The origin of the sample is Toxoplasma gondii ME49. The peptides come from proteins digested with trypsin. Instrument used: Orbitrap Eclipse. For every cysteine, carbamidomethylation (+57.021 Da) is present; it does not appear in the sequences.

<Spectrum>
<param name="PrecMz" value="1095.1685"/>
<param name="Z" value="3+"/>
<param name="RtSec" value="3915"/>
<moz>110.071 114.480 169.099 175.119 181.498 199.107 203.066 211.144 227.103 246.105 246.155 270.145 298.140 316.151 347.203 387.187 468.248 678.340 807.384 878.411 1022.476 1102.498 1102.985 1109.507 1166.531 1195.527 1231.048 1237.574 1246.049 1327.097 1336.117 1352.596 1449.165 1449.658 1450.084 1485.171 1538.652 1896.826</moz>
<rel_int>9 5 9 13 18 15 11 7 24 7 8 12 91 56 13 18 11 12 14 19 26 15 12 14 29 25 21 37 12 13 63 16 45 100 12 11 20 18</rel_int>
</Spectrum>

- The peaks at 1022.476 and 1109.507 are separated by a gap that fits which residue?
  Here the gap is 87.031, a match for serine (S) with its residue mass of 87.032.

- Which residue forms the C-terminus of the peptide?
  Arginine, written R.

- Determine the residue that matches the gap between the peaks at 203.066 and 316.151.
  Measured gap 113.085 versus residue mass 113.084: a match to leucine or isoleucine (L/I).

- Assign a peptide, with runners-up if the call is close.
  DSLAPEPLAADGLHTQEGEDAGSGSAETTETAR - very high

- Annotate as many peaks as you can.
  110.071 = immonium H | 169.099 = int AP | 175.119 = y1 | 199.107 = int PE-CO | 203.066 = b2 | 211.144 = int PL | 227.103 = int PE | 246.155 = y2 | 298.140 = b3-H2O | 316.151 = b3 | 347.203 = y3 | 387.187 = b4 | 468.248 = int PLAAD | 678.340 = y6 | 807.384 = y7 | 878.411 = y8 | 1022.476 = y10 | 1102.498 = y22++ | 1109.507 = y11 | 1166.531 = y12 | 1195.527 = y24++ | 1231.048 = y25++ | 1237.574 = y13 | 1327.097 = y27-H2O++ | 1336.117 = y27++ | 1352.596 = y14 | 1449.165 = y29++ | 1449.658 = y29++ 13C | 1538.652 = y16 | 1896.826 = y19

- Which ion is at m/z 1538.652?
  The ion y16 accounts for m/z 1538.652: the last 16 residues (GEDAGSGSAETTETAR), charge 1+.

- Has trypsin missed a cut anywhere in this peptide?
  It has none.

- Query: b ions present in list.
  b2, b3 and b4.